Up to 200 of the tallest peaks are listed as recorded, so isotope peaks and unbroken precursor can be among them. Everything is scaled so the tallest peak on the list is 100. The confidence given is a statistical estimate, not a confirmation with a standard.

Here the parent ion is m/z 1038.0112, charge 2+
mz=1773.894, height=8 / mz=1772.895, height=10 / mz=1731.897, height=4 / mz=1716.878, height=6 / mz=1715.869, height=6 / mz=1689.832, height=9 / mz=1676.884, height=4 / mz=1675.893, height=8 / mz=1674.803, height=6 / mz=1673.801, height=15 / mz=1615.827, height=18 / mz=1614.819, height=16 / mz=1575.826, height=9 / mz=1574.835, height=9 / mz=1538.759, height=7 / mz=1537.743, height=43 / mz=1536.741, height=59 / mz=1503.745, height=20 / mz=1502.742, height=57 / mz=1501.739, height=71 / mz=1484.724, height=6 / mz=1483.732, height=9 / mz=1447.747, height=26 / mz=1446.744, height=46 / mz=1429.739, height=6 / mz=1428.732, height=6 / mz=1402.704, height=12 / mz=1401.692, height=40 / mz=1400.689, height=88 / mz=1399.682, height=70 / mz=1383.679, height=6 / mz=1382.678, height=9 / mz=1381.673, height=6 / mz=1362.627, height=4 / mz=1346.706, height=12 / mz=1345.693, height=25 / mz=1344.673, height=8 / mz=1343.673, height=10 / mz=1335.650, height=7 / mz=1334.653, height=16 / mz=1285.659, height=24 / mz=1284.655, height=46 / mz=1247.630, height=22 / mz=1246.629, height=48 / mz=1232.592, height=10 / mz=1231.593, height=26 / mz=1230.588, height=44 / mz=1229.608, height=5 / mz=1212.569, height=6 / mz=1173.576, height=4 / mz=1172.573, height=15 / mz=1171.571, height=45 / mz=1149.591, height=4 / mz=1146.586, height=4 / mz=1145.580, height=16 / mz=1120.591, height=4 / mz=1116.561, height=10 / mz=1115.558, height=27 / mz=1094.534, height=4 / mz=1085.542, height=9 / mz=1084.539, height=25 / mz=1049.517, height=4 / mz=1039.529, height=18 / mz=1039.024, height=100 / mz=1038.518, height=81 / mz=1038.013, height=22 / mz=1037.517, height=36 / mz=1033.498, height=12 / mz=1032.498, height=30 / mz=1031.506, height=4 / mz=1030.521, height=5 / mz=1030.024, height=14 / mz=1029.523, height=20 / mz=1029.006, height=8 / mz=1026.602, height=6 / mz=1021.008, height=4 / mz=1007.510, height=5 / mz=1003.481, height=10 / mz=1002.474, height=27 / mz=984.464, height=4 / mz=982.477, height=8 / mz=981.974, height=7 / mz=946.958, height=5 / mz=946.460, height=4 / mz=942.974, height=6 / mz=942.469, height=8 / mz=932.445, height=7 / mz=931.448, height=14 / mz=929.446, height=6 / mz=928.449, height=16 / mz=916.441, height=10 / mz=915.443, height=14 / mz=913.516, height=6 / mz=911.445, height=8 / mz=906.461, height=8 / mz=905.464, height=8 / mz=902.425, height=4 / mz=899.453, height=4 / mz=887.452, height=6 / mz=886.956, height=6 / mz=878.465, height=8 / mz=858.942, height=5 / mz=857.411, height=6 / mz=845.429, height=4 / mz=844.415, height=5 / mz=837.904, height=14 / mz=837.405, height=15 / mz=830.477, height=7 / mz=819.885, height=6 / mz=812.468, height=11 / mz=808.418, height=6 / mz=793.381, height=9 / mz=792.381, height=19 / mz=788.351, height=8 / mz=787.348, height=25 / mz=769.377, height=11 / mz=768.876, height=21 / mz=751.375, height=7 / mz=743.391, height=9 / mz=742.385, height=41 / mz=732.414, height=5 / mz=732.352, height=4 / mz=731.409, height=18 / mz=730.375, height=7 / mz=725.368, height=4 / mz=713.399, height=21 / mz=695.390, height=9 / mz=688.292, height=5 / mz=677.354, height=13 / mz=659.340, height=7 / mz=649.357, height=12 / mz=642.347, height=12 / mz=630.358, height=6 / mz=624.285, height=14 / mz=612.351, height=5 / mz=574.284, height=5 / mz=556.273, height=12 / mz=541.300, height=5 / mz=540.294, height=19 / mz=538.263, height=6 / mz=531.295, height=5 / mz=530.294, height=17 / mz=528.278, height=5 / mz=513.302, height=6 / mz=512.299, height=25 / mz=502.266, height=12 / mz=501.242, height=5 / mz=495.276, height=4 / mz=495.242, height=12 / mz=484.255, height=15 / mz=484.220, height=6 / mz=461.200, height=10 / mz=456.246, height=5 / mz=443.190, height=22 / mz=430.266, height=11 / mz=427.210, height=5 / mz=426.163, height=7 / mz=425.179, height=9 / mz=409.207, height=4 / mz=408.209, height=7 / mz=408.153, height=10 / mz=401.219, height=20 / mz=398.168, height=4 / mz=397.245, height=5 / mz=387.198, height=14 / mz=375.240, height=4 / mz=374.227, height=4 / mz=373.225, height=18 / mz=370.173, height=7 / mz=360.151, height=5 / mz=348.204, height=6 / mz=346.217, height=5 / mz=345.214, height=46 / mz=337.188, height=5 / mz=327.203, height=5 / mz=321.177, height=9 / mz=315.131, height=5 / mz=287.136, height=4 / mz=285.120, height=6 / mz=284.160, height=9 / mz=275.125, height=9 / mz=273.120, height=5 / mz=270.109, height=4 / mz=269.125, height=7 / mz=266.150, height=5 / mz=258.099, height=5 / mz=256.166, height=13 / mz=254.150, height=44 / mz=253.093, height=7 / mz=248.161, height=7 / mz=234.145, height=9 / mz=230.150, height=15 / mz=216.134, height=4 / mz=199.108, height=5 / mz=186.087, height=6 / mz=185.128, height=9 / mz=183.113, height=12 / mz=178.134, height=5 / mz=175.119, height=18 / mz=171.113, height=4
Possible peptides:
  SSQGTITGIDLSKYESSSSK: 99%
Modifications: none
Theoretical neutral mass: 2074.0066 Da
Share of listed intensity explained: 29%
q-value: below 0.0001
Protein match: PKD domain containing protein (Fjoh_0603, A5FMD3)
Organism: Flavobacterium johnsoniae
Identified fragments: 1400.689 [y_13] | 1501.739 [y_14] | 1502.742 [y_14 isotope] | 1230.588 [y_11] | 1401.692 [y_13 isotope] | 1115.558 [y_10] | 1002.474 [y_9] | 1231.593 [y_11 isotope] | 787.348 [y_7] | 443.190 [b_5-H2O] | 1038.013 [parent++] | 1503.745 [y_14 2nd isotope] | 1615.827 [y_15 isotope] | 1614.819 [y_15] | 915.443 [y_8] | 624.285 [y_6] | 495.242 [y_5] | 556.273 [b_6-H2O] | 1402.704 [y_13 2nd isotope] | 1772.895 [y_17] | 1003.481 [y_9 isotope] | 916.441 [y_8 isotope] | 1116.561 [y_10 isotope] | 1343.673 [y_12] | 461.200 [b_5] | 1232.592 [y_11 2nd isotope] | 1382.678 [y_13-H2O] | 1483.732 [y_14-H2O] | 321.177 [y_3] | 234.145 [y_2] | 1773.894 [y_17 isotope] | 1029.006 [parent-H2O++] | 1344.673 [y_12 isotope] | 788.351 [y_7 isotope] | 751.375 [y_14++] | 408.209 [y_4] | 269.125 [int. QGT-H2O] | 285.120 [b_3-H2O] | 1716.878 [y_16 isotope] | 1484.724 [y_14-H2O isotope] | 1212.569 [y_11-H2O] | 887.452 [y_17++ isotope] | 1383.679 [y_13-H2O isotope] | 1715.869 [y_16] | 886.956 [y_17++] | 360.151 [b_4] | 574.284 [b_6] | 273.120 [int. SQG] | 984.464 [y_9-H2O] | 216.134 [y_2-H2O] | 287.136 [int. QGT] | 732.352 [b_8]
Another precursor seems to contribute: IAAFHHDLSGVADQLNPDR, 2+, precursor 1038.51. Ions: 175.119 [y_1] | 185.128 [b_2] | 256.166 [b_3] | 387.198 [y_3] | 501.242 [y_4] | 540.294 [b_5] | 677.354 [b_6] | 742.385 [y_6] | 792.381 [b_7] | 857.411 [y_7] | 905.464 [b_8] | 928.449 [y_8] | 1049.517 [b_10] | 1084.539 [y_10] | 1171.571 [y_11] | 1284.655 [y_12] | 1334.653 [b_13] | 1399.682 [y_13] | 1536.741 [y_14] | 1673.801 [y_15] | 1689.832 [b_16]

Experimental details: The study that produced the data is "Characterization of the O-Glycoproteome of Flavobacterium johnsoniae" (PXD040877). Origin (species): Flavobacterium johnsoniae UW101. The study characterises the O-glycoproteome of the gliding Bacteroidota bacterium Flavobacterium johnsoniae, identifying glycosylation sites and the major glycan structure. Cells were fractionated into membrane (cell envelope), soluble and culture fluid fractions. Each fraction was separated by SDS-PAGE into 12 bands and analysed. Recorded for this sample: strain: UW101; extract: SDS-PAGE gel bands, trypsin digest. Digest: trypsin. Analysis was carried out on Orbitrap Fusion Lumos.